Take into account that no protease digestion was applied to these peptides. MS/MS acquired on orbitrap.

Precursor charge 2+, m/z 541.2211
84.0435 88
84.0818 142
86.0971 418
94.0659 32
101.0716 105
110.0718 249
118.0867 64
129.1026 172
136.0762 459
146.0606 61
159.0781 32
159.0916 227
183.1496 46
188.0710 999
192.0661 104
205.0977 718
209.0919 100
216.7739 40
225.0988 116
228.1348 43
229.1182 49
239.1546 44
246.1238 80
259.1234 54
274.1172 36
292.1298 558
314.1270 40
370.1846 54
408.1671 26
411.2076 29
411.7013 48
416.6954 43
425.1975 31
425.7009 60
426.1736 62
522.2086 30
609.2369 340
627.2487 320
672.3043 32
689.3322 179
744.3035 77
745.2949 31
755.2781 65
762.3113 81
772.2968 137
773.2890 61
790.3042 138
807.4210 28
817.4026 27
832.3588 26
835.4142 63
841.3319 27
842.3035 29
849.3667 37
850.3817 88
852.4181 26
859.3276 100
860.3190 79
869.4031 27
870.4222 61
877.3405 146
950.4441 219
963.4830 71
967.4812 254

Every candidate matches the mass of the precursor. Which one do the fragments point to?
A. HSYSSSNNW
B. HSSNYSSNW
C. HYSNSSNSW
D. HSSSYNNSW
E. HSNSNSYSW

Option E, HSNSNSYSW.

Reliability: 0.99
Assigned peaks: 205.0977: y1+, 292.1298: y2+, 225.0988: b2+, 426.1736: b4+, 627.2487: b6+, 314.1270: b6++, 790.3042: b7+, 877.3405: b8+, 274.1172: y2-H2O+, 408.1671: b4-H2O+, 522.2086: b5-H2O+, 609.2369: b6-H2O+, 772.2968: b7-H2O+, 773.2890: b7-NH3+, 859.3276: b8-H2O+, 860.3190: b8-NH3+, 110.0718: imm H, 136.0762: imm Y, 159.0916: imm W